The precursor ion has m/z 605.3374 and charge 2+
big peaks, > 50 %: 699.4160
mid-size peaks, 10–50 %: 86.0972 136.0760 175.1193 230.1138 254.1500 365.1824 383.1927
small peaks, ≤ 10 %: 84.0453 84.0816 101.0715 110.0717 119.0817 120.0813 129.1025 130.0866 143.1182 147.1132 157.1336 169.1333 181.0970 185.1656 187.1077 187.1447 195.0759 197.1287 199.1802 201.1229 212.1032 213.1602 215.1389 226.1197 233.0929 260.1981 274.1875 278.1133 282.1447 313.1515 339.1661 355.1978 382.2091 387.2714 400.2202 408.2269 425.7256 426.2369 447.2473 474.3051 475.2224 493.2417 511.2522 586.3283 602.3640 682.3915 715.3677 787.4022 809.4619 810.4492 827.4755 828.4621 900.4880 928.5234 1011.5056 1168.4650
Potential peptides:
1. [Gln->pyro-Glu]-QGITQPQSLVR, probability 0.99
Formula: C52H88N16O17; Calculated monoisotopic mass: 1208.6513 Da; Intensity explained: 80%; Cleavages seen: 8 of 10; Organism: Sordaria macrospora; Observed mass: 1208.660 Da
Ions assigned:
mz,ion
175.1193,y1
274.1875,y2
387.2714,y3
474.3051,y4
602.3640,y5
699.4160,y6
827.4755,y7
928.5234,y8
282.1447,b3
383.1927,b4
511.2522,b5
682.3915,y6-17
809.4619,y7-18
810.4492,y7-17
365.1824,b4-18
493.2417,b5-18
84.0453,a1
254.1500,a3
355.1978,a4
185.1656,int LV-28
187.1447,int IT-28
197.1287,int IT-18
201.1229,int SL
212.1032,int TQ-18
213.1602,int LV
215.1389,int IT
226.1197,int QP
230.1138,int TQ
313.1515,int PQS
400.2202,int GITQ
426.2369,int PQSL
86.0972,imm. L/I
101.0715,imm. Q

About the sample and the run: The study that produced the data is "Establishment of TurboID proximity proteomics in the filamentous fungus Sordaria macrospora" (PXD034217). This one is from Sordaria macrospora. The sample: material: mycelium; medium: Sordaria Westergaard's medium with 50 nM biotin and 40 mg/L arginine; time: 4 days growth; treatment: biotin boost 10 µM, 30 min; extract: biotin affinity purification (Strep-Tactin). Peptides were generated by digestion with trypsin. Mass spectrometer: Q Exactive HF. These are deconvoluted peaks, so an ion of higher charge, the precursor included, can appear at its 1+ m/z.